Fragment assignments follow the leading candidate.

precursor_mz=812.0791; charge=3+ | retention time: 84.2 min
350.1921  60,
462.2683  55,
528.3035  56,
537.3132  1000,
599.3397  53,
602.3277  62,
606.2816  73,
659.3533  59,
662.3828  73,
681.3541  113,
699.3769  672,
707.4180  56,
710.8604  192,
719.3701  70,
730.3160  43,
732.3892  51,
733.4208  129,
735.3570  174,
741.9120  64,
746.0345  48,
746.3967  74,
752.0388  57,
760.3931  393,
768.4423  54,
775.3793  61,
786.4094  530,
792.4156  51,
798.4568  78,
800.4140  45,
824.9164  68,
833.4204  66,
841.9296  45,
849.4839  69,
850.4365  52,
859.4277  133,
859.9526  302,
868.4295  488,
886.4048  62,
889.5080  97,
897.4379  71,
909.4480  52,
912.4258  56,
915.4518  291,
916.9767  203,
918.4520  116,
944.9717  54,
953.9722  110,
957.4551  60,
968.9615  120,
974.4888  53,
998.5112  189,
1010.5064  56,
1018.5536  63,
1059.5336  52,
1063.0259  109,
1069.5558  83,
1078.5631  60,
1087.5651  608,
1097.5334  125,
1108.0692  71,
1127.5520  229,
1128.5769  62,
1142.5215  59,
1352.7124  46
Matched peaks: 602.3277 = y6, 699.3769 = y7 +P, 350.1921 = y7^2, 786.4094 = y8 +S, 915.4518 = y9 +E, 918.4520 = y17^2, 953.9722 = y18^2 +A, 1010.5064 = y19^2 +L, 528.3035 = b5, 599.3397 = b6 +A, 659.3533 = b12^2, 710.8604 = b13^2 +C, 760.3931 = b14^2 +V, 824.9164 = b15^2 +E, 868.4295 = b16^2 +S, 1059.5336 = b20^2, 897.4379 = y9-H2O, 909.4480 = y17-H2O^2, 944.9717 = y18-H2O^2, 859.4277 = b16-H2O^2, 719.3701 = internal PEHLEL
Peptide call: VSDLLAPEHLELCVESPGDLAAR
Match confidence: probable
Other contenders: n/a
Molecular formula: C105H172N28O36S
Bond coverage: 10 of 22
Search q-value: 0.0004
Observed mass: 2433.215 Da
Residues whose order the peaks leave open: V1-L4, P7-L12, G18-L20, A21-R23

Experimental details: Cleavage enzyme: trypsin. Instrument: LTQ Orbitrap Velos; fragmentation: CID.